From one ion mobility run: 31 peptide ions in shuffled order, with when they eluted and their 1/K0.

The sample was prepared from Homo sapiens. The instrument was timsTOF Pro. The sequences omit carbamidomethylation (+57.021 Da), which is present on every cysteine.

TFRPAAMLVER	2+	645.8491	47.1	0.949
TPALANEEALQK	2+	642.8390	37.2	0.928
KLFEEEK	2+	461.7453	18.5	0.820
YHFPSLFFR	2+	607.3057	71.7	0.902
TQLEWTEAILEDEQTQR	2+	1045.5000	75.6	1.170
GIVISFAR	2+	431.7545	54.6	0.796
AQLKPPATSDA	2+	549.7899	28.8	0.852
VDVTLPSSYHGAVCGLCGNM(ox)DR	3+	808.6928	57.3	0.929
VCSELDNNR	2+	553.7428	18.6	0.859
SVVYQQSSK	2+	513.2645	14.6	0.829
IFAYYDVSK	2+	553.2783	50.3	0.882
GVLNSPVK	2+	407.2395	31.3	0.781
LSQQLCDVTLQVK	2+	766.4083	56.0	1.026
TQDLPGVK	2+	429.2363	28.0	0.789
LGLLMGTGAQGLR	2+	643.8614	63.4	0.943
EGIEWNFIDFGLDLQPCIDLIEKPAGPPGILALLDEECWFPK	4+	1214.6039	114.3	1.099
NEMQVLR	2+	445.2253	30.8	0.790
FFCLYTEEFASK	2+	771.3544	73.5	1.011
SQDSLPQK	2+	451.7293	15.0	0.785
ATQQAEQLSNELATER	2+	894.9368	44.9	1.094
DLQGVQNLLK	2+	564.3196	63.9	0.869
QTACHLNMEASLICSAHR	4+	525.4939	44.1	0.850
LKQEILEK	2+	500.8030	22.7	0.839
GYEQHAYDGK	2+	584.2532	15.0	0.887
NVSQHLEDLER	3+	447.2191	34.5	0.788
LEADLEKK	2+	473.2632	18.8	0.819
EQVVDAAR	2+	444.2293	19.1	0.814
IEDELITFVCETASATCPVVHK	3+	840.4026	89.3	1.035
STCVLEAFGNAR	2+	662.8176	53.9	0.942
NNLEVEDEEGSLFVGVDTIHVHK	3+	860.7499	68.2	1.088
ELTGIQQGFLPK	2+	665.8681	61.8	0.951